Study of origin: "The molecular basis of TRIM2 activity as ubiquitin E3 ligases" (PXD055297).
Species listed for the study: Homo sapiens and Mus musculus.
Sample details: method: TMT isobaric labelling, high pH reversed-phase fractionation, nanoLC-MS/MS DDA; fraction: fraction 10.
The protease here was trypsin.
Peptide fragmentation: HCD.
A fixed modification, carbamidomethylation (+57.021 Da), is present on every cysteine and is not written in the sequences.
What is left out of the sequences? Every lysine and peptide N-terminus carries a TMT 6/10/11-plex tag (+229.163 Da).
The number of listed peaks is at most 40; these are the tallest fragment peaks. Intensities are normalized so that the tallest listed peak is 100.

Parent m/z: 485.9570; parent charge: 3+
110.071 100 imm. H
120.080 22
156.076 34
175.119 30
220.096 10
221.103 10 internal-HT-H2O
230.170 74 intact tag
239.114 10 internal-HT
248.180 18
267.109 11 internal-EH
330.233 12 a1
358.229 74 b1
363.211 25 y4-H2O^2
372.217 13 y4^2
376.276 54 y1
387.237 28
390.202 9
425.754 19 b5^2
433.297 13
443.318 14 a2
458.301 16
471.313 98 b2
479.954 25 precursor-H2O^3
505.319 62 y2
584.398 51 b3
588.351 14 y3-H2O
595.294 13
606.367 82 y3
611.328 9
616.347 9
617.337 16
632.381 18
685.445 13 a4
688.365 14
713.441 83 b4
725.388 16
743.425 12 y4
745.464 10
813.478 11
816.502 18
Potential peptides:
1. QIIEHTEK | firm, 99%
Modifications: only the fixed ones; Chemical formula: C59[13C]8H112N14[15N]2O19; Calculated mass: 1454.8499 Da; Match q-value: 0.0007; Observed mass: 1454.849 Da; Order taken from the database: none